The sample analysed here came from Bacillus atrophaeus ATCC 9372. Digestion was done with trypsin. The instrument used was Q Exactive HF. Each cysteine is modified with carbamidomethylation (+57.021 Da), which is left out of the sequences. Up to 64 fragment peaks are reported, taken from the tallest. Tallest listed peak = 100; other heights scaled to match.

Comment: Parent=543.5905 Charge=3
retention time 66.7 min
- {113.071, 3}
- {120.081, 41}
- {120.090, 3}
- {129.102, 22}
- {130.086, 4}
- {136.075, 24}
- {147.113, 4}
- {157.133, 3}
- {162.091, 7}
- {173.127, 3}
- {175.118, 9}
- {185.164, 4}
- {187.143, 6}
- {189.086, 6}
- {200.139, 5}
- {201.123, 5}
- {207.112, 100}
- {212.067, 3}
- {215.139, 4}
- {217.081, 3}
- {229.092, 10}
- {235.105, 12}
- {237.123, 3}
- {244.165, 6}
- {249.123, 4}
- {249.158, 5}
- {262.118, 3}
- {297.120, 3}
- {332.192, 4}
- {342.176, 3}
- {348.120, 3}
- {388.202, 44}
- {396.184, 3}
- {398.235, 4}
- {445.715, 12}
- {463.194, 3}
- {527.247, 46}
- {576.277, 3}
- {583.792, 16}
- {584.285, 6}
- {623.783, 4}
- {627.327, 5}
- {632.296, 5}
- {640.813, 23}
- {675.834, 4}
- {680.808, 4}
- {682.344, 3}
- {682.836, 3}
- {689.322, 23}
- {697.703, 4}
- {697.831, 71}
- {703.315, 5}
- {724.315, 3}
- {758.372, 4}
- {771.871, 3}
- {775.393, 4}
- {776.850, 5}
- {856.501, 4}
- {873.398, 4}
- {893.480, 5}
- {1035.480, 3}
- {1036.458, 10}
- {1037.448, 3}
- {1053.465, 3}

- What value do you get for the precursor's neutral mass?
  1627.750 Da; that is (m/z − 1.00728) times 3.

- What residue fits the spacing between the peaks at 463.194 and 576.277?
  With a residue mass of 113.084, leucine or isoleucine (L/I) matches the gap of 113.083.

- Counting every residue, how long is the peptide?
  13 residues long.

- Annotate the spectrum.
  120.081 (F immonium), 136.075 (Y immonium), 175.118 (y1+), 207.112 (a2+), 229.092 (internal NN), 235.105 (b2+), 262.118 (internal FN), 342.176 (internal NNI), 388.202 (y6++), 445.715 (y7++), 463.194 (b4+), 527.247 (y8++), 576.277 (b5+), 583.792 (y9++), 627.327 (y5-NH3+), 632.296 (y10-NH3++), 640.813 (y10++), 689.322 (y11-NH3++), 697.831 (y11++), 758.372 (y6-NH3+), 775.393 (y6+), 873.398 (y7-NH3+), 1035.480 (y8-H2O+), 1036.458 (y8-NH3+)

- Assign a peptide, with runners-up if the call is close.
  1. SFNNIYDMAQNRR (99%)

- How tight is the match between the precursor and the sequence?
  Against the calculated m/z of 543.5915, the error is -1.7 ppm.

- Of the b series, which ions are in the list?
  b2, b4 and b5.

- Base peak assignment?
  The peak at m/z 207.112 belongs to a2+, i.e. the first 2 residues (SF), charge 1+, minus CO.

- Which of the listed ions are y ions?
  y1, y6, y7, y8, y9, y10 and y11.